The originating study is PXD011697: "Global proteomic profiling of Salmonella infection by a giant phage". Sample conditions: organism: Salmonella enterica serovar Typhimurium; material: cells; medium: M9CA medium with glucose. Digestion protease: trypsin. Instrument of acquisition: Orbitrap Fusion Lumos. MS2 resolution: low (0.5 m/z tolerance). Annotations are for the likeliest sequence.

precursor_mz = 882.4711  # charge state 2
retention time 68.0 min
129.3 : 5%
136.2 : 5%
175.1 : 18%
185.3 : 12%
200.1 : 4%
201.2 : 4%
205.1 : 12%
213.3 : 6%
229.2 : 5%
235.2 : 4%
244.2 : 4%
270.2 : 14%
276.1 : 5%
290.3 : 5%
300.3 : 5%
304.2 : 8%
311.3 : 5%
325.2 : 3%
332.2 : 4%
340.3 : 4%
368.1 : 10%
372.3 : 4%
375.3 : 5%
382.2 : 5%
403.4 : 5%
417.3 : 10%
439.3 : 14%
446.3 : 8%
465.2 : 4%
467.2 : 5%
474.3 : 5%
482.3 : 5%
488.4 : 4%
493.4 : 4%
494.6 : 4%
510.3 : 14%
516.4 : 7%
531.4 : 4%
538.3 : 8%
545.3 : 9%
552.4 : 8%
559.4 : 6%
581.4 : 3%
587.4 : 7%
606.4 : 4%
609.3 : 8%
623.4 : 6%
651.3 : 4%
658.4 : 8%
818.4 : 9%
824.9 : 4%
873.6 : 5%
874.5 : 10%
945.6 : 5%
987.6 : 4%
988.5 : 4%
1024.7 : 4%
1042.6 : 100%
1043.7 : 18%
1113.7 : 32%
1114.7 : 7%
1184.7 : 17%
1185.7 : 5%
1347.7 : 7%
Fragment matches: 136.2 -> imm. Y, 175.1 -> y1, 185.3 -> a2, 213.3 -> b2, 270.2 -> b3, 403.4 -> y3, 417.3 -> b4, 516.4 -> y4, 552.4 -> a5, 623.4 -> a6, 651.3 -> b6, 874.5 -> y8, 945.6 -> y9, 1024.7 -> y10-H2O, 1042.6 -> y10, 1043.7 -> y10 isotope, 1113.7 -> y11, 1114.7 -> y11 isotope, 1184.7 -> y12, 1185.7 -> y12 isotope, 1347.7 -> y13
Possible identities: {"IVGM[+15.9949]YAAPAGSTLLIDR": 0.99}
PTMs: oxidation on M4; Calculated mass: 1762.9288 Da; Error: -0.6 ppm; Matched intensity: 55%; Bond coverage: 11 of 16; Precursor neutral mass: 1762.928 Da; Stretches of unproven order: I1-V2, G10-L13, I15-D16